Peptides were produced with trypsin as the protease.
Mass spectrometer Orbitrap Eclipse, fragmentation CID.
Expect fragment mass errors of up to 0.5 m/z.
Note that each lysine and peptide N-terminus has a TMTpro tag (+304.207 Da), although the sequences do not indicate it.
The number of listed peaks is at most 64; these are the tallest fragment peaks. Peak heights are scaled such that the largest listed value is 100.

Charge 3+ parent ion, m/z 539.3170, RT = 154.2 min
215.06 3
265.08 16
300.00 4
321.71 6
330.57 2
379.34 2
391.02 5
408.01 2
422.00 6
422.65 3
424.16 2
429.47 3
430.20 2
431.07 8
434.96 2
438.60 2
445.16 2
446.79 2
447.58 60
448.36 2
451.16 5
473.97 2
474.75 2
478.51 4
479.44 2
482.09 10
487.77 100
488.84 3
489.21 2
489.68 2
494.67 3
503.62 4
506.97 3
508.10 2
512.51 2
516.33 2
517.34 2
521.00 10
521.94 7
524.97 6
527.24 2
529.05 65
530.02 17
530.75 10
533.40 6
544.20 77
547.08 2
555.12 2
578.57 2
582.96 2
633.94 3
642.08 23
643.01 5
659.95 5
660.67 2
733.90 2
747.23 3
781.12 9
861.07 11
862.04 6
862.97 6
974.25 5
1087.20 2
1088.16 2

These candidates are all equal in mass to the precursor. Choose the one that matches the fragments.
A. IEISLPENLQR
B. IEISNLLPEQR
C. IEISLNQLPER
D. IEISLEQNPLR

Answer: B (IEISNLLPEQR).

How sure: fairly confident, 95%
Peak identities: y4 at 529.05, y4^2+ at 265.08, y5 at 642.08, b2 at 547.08, b3 at 659.95, b4 at 747.23, b5 at 861.07, b5^2+ at 431.07, b6 at 974.25, b6^2+ at 487.77, b7 at 1087.20, b7^2+ at 544.20, b5-H2O^2+ at 422.00, y4 isotope at 530.02, y5 isotope at 643.01, b5 isotope at 862.04, b7 isotope at 1088.16